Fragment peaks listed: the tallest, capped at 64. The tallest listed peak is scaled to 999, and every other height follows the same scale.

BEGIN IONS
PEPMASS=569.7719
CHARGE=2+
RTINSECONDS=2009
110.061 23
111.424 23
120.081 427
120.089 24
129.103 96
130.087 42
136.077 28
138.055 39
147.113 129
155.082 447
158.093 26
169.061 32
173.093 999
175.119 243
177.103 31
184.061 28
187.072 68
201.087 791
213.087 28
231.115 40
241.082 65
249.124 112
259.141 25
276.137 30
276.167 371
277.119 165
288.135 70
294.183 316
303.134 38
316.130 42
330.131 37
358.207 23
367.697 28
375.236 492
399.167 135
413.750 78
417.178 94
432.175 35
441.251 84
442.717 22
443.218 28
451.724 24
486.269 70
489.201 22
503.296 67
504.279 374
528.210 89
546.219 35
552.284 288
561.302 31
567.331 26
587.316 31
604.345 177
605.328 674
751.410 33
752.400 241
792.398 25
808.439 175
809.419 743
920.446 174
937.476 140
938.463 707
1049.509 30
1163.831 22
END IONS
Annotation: 175.119 [y1 +R], 276.167 [y2 +T], 375.236 [y3 +V], 504.279 [y4 +Q(deam)], 605.328 [y5 +T], 752.400 [y6 +F], 809.419 [y7 +G], 938.463 [y8 +E], 201.087 [b2 +AE], 330.131 [b3 +E], 158.093 [y1-NH3], 259.141 [y2-NH3], 358.207 [y3-NH3], 486.269 [y4-H2O], 587.316 [y5-H2O], 367.697 [y6-H2O²⁺], 792.398 [y7-NH3], 920.446 [y8-H2O], 173.093 [a2], 169.061 [int EG-H2O], 187.072 [int EG], 231.115 [int FT-H2O], 249.124 [int FT], 120.081 [imm F]
Putative IDs:
  AEEGFTQ(deam)VTR 99%
Mods: deamidation on Q7
Chemical formula: C48H75N13O19
Source protein: RNA-binding protein PNO1 (PNO1, Q9NRX1)

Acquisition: Organism(s): Homo sapiens. Proteolysis: trypsin. Peptide fragmentation: HCD.